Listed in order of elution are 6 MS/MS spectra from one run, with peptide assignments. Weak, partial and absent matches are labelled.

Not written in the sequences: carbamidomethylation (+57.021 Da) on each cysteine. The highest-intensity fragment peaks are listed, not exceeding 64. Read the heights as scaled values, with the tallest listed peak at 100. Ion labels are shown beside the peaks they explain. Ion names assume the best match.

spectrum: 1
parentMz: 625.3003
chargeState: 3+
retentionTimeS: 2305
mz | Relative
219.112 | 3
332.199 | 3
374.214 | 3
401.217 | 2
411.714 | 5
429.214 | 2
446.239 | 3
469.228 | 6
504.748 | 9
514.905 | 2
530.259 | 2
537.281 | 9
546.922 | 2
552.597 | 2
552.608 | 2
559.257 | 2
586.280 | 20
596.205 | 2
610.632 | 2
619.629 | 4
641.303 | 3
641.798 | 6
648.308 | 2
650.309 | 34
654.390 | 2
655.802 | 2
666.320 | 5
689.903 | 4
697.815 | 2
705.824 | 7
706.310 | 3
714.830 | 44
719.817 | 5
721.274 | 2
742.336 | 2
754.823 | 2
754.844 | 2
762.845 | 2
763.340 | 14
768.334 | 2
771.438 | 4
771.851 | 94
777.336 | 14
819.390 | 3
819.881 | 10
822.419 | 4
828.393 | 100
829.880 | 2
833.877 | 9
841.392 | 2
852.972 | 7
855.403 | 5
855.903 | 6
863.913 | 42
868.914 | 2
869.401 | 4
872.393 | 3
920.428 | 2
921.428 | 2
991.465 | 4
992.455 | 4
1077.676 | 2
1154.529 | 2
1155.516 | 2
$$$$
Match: unassigned

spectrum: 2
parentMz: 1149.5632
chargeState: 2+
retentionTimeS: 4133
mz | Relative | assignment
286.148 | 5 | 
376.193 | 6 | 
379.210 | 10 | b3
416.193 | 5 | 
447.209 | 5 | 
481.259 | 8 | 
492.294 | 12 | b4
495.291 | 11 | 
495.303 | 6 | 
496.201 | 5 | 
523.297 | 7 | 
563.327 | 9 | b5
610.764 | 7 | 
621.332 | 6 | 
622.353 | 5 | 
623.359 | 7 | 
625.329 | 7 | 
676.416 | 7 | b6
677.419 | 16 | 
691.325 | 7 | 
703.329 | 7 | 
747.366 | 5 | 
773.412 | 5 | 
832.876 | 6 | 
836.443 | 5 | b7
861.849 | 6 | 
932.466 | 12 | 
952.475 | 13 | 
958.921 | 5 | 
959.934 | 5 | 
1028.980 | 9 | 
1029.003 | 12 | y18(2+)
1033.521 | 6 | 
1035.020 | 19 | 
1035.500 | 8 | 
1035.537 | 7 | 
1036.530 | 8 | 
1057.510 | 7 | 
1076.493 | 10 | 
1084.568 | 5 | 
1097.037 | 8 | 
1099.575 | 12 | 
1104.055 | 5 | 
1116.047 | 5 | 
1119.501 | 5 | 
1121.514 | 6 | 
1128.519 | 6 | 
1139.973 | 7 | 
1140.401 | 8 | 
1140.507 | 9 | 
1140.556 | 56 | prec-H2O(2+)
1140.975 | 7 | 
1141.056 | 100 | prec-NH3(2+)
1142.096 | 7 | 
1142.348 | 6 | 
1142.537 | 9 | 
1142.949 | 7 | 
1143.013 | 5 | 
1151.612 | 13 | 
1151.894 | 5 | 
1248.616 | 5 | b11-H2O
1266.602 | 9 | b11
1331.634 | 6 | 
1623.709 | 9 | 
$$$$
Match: QIHLALCDSIDTPTAME[Methyl]NVR
P(correct): 0.15
Next best: QIHLALCD[Methyl]SIDTPTAMENVR 0.15; none of these 0.70
Localization is not certain.

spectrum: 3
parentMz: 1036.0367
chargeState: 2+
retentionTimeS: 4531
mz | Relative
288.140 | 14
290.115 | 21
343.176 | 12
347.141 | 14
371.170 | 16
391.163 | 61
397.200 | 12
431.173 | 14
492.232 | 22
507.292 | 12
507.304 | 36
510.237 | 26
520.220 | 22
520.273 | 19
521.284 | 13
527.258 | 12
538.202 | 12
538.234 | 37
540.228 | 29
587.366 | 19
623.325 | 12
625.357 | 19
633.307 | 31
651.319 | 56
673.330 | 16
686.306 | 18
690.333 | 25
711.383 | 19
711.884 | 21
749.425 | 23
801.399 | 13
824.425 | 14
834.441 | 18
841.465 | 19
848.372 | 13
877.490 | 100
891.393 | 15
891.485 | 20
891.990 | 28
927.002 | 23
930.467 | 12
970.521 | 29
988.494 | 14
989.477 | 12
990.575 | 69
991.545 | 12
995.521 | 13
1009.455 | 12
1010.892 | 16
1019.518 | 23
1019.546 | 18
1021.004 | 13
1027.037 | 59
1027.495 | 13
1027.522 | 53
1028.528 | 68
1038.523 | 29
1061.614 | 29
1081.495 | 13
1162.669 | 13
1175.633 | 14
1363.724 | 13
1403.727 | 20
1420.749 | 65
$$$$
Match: no reliable match

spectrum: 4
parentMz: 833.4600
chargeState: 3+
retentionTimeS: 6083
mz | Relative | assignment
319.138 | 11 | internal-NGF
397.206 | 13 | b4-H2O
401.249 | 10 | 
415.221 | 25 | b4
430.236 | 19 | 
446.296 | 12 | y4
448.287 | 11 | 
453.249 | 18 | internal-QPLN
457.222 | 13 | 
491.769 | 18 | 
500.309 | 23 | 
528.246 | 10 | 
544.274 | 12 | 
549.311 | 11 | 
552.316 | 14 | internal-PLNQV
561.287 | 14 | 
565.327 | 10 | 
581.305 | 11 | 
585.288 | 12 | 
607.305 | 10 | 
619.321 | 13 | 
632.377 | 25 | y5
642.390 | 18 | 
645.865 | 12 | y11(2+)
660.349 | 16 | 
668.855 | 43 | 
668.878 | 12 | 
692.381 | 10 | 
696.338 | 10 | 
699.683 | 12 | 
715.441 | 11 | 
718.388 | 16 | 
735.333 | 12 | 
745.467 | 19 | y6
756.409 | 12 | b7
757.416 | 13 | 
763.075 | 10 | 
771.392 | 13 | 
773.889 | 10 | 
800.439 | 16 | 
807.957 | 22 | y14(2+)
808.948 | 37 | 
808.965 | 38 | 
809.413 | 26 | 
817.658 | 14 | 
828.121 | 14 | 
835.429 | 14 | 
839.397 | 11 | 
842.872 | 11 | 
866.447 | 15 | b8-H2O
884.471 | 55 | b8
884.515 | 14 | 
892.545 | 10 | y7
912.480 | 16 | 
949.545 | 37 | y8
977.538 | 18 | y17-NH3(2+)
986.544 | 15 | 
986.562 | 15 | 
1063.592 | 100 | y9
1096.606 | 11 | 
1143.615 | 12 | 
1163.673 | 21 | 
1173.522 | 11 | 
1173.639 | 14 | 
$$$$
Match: ALSE[Methyl]ILDQPLNQVNGFIWSVLK
P(correct): 0.35
Next best: none of these 0.65

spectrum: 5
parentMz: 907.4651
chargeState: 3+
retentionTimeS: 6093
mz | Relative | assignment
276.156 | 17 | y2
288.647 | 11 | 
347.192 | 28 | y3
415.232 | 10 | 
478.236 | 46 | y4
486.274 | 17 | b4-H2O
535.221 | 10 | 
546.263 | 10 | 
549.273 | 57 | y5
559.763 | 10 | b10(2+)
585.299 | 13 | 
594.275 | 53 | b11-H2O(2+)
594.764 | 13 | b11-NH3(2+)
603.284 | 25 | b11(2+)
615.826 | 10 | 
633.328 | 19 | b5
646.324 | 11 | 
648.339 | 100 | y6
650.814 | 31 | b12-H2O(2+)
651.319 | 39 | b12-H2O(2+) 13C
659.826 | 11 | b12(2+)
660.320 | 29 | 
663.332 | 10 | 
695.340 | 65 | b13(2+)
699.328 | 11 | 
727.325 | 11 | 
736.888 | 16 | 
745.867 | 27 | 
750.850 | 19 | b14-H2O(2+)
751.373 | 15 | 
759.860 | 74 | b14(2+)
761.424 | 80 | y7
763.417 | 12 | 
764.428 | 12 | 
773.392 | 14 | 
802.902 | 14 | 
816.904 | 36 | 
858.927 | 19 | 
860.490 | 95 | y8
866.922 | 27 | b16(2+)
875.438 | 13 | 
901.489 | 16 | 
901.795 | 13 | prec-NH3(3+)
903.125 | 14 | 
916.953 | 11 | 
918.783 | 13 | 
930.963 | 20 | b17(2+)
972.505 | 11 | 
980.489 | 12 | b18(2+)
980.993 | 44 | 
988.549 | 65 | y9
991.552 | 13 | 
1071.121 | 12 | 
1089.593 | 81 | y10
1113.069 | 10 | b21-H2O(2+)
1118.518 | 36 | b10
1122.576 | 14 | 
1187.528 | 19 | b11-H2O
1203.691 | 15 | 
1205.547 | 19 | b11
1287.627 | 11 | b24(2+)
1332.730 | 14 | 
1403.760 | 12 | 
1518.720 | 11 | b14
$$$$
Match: LFDKESN[Ammonia-loss]GLMSLAELTQVLVAMAEK
P(correct): 0.70
Next best: none of these 0.30

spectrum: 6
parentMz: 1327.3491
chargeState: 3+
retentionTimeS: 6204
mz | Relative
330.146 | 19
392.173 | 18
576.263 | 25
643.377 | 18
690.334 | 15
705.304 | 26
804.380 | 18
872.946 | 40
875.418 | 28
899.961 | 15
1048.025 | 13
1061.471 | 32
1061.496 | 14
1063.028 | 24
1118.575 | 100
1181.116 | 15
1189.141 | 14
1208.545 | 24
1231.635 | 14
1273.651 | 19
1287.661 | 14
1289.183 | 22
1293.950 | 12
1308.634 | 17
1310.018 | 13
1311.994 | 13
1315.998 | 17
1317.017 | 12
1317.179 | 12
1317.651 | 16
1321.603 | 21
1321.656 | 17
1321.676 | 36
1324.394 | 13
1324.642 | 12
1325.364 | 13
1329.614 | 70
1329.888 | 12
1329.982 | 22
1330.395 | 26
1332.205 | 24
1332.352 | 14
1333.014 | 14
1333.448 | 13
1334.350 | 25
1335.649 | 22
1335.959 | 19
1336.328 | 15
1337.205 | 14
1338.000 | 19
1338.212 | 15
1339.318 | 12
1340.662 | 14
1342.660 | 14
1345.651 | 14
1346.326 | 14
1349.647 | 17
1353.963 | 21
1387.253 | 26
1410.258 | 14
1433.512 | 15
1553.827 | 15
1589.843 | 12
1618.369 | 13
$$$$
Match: no confident match

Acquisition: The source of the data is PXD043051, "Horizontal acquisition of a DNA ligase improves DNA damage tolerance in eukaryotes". The sample was sourced from Adineta vaga. Conditions of this sample: material: whole animal soluble protein extract. Protein cleavage by trypsin. Which instrument? timsTOF Pro.